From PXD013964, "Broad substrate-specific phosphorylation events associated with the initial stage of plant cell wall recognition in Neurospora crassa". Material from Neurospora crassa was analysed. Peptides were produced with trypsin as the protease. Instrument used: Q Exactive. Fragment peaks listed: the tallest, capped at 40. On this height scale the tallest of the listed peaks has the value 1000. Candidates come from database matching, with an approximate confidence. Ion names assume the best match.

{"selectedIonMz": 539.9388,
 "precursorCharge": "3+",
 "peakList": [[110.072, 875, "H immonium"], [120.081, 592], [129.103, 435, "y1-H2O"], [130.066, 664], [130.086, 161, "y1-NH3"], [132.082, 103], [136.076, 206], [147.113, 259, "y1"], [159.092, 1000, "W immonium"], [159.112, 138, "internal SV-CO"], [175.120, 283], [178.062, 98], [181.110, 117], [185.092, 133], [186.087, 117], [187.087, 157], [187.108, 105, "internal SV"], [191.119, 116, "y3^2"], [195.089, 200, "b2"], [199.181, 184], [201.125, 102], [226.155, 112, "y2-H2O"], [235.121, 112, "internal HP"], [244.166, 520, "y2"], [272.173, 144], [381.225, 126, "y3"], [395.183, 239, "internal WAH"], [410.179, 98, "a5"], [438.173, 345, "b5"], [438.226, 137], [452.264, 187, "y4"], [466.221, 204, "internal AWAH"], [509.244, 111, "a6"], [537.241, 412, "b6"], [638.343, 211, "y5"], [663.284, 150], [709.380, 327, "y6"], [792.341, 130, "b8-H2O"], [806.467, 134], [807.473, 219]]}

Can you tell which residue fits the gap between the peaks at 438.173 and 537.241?
Peak-to-peak difference 99.068; matches valine (V), residue mass 99.068.

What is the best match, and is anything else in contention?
{"GHDGAVWSVAWAHPK": "99%"}